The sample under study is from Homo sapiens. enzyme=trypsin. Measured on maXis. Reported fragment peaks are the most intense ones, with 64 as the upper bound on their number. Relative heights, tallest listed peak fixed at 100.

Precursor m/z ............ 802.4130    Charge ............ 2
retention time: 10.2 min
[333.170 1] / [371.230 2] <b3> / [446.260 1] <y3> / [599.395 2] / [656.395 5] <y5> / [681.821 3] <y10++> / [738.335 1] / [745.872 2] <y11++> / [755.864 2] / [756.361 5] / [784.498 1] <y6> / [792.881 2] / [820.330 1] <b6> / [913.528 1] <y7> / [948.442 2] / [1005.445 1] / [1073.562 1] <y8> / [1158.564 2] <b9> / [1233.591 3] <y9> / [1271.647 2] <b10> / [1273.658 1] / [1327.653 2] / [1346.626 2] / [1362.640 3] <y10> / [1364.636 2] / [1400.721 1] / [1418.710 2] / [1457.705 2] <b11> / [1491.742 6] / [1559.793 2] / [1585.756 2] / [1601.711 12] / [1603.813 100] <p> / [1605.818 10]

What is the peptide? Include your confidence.
LKEC(cam)C(cam)EKPLLE(cam)K - probable

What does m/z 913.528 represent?
The annotation at m/z 913.528 is y7, which stands for the last 7 residues (EKPLLEK), charge 1+.

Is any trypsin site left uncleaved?
1, namely after K2.

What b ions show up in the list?
b3, b6, b9, b10 and b11.

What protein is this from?
Albumin (ALB, P02768), residues 299 to 310.